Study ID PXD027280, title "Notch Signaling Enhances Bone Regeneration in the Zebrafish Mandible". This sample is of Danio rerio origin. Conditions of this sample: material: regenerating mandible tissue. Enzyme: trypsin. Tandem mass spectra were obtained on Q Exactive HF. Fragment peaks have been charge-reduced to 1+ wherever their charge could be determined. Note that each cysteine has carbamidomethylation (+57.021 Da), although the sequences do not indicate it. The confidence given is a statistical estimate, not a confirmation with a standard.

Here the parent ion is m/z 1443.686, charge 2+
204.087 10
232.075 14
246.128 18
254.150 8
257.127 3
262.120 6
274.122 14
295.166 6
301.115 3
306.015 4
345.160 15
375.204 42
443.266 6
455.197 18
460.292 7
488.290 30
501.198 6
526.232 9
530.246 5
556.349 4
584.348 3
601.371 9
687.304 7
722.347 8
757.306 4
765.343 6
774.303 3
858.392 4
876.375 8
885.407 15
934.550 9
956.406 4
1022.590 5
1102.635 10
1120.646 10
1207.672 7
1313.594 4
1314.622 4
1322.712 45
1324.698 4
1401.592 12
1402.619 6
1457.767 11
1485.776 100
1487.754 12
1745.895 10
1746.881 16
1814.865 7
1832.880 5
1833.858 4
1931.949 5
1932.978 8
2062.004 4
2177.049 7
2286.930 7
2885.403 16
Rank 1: IFNLLPVHSVSDYPYSVEDGQACLY
Assignment confidence: 99%
Could also be: none found
Molecular formula: C132H192N30O41S; Monoisotopic mass: 2885.3582 Da; Share of listed intensity explained: 64%; Bonds covered: 13 of 24; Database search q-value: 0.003; Source protein: Alpha-2-macroglobulin precursor (a2m2d, A0AB13A9Y3); Position in protein: 620-644; Cleavage: one end was not made by the enzyme; Order not shown by the fragments: I1-F2, P6-H8, S9-V10, P14-Y15, S16-Q21, L24-Y25
Annotation:
- y2, 295.166
- y3, 455.197
- y4, 526.232
- y12, 1401.592
- y23²⁺, 1313.594
- b3, 375.204
- b4, 488.290
- b5, 601.371
- b8, 934.550
- b10, 1120.646
- b11, 1207.672
- b12, 1322.712
- b13, 1485.776
- b15, 1745.895
- b5-NH3, 584.348
- b10-H2O, 1102.635
- a4, 460.292
- internal-AC, 232.075
- internal-CL-CO, 246.128
- internal-GQA, 257.127
- internal-FN, 262.120
- internal-CL, 274.122
- internal-DGQ, 301.115
- internal-ACL, 345.160